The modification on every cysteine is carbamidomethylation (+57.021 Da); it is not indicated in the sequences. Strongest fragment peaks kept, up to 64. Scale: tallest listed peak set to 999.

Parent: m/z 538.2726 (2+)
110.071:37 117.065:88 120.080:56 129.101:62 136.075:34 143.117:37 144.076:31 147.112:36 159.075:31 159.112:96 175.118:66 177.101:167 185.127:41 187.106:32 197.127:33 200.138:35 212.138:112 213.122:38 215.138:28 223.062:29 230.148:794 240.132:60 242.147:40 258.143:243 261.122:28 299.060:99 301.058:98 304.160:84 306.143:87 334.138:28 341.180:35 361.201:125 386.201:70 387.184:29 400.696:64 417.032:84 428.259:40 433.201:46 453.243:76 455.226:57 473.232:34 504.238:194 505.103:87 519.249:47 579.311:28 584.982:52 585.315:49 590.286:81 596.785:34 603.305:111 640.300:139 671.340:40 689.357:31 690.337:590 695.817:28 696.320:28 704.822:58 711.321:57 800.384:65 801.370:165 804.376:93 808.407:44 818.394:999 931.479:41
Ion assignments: 175.12: y1 +R; 519.25: y4 +NET; 818.39: y7 +DAL; 258.14: b2 +KE; 400.70: b7 2+; 801.37: y7-NH3; 240.13: b2-H2O; 230.15: a2
Interpretation: KEDALNETR
Conf.: more likely than not
Neutral mass: 1074.531 Da

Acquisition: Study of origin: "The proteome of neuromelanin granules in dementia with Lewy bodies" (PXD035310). The sample under study is from Homo sapiens. Digested with trypsin. Instrument and fragmentation method: Orbitrap Fusion Lumos, HCD.